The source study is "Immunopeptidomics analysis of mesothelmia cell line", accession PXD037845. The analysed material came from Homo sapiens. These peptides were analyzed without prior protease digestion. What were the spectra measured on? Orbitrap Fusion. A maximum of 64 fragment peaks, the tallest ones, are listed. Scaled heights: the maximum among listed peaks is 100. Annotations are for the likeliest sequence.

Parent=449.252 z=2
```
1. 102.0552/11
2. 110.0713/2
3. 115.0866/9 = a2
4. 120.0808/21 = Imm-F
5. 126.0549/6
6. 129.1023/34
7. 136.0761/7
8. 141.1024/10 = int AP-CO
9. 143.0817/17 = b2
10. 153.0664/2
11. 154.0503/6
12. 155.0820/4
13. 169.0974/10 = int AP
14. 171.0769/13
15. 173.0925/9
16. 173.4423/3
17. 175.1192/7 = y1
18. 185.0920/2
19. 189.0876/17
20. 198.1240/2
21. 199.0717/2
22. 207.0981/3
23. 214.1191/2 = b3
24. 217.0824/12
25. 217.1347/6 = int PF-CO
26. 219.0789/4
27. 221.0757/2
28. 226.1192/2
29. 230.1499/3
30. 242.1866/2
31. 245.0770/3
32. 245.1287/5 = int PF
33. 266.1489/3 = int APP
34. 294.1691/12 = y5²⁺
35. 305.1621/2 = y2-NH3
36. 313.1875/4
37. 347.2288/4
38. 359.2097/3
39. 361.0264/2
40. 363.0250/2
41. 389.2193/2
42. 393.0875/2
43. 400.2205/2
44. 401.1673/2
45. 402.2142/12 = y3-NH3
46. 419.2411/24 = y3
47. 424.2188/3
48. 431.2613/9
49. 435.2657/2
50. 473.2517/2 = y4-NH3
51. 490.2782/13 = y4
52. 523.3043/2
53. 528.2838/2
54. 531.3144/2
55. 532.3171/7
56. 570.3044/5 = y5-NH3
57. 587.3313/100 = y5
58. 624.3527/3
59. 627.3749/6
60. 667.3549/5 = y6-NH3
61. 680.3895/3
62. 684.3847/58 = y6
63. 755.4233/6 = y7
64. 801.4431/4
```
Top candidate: AAAPPAPFR - 99%
Modified residues: none; Elemental formula: C42H64N12O10; Protein match: Tumor necrosis factor receptor superfamily member 12A (TNFRSF12A, Q9NP84); Position in protein: 68-76; Species: Homo sapiens